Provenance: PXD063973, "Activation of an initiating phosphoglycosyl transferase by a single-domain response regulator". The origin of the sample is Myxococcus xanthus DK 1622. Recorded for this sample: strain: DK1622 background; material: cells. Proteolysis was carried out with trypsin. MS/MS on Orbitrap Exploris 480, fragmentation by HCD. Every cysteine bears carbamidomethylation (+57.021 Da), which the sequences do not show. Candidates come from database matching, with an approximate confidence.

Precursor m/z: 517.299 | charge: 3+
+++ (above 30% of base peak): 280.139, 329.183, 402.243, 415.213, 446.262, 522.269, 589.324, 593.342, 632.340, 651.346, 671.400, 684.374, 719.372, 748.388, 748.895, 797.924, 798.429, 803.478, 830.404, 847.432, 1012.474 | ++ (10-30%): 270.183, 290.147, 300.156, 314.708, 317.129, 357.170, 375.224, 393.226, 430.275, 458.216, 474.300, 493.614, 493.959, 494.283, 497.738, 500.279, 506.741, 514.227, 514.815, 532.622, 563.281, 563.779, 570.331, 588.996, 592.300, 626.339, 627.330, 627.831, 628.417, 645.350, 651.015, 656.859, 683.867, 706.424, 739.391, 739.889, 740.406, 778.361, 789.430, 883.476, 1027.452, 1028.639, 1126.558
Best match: AHALEPKPLYLAAR
Probability correct: 99%
PTMs: none
Monoisotopic mass: 1548.8776 Da
Matched intensity: 22%
Cleavages seen: 8 of 13
Source protein: DnaJ domain protein (MXAN_2049, Q1DAP5)
Location: 182-195
Protein's organism: Myxococcus xanthus
Neutral mass: 1548.875 Da
Order taken from the database: A1-H2, P6-K7, L11-R14
Ion assignments:
y4+: 430.275
y5+: 593.342
y6+: 706.424
y7+: 803.478
y7++: 402.243
y9+: 1028.639
y9++: 514.815
y12++: 671.400
b3+: 280.139
b4+: 393.226
b5+: 522.269
y10-H2O++: 570.331
Probably mixed in: IGEGLVELKLPHGEHGGHGK/4 at m/z 516.78, with b3+ 300.156, y6+ 592.300, y8+ 778.361, y10+ 1012.474